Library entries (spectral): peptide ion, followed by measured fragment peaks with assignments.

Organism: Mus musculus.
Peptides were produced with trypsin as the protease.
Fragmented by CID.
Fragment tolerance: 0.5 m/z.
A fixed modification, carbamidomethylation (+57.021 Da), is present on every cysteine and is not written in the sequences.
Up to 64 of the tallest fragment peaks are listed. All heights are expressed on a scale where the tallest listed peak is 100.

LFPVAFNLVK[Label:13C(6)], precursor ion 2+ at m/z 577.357
197.25	2	?
210.07	6	?
213.31	2	?
233.16	20	a2
261.09	26	b2
262.38	2	?
265.14	2	?
325.28	2	?
356.02	2	?
447.36	100	y8^2
448.10	45	?
449.26	2	?
457.37	2	?
460.30	1	?
464.42	2	?
472.38	1	?
478.43	2	?
479.35	1	?
480.35	3	?
482.08	2	?
486.01	2	?
488.05	1	?
494.13	2	?
517.16	2	?
517.90	3	?
528.43	2	?
531.13	2	?
540.07	3	?
541.33	2	?
542.11	2	?
543.08	1	?
545.91	2	?
548.06	2	?
556.33	2	?
557.23	7	?
558.67	3	?
560.36	12	?
561.11	5	?
568.47	2	?
569.35	5	?
618.41	2	?
626.31	4	y5
627.31	5	?
630.62	2	?
651.36	1	?
676.27	2	?
683.83	4	?
688.25	2	?
694.41	2	?
697.37	2	y6
698.21	7	?
745.99	2	?
757.29	4	?
766.14	2	?
773.74	1	?
806.56	2	?
856.46	2	?
893.54	70	y8
894.51	40	y8+i
895.69	6	?
902.37	3	b8
984.49	2	?
1001.59	4	b9
1002.68	3	b9+i
Certainty: high, 99%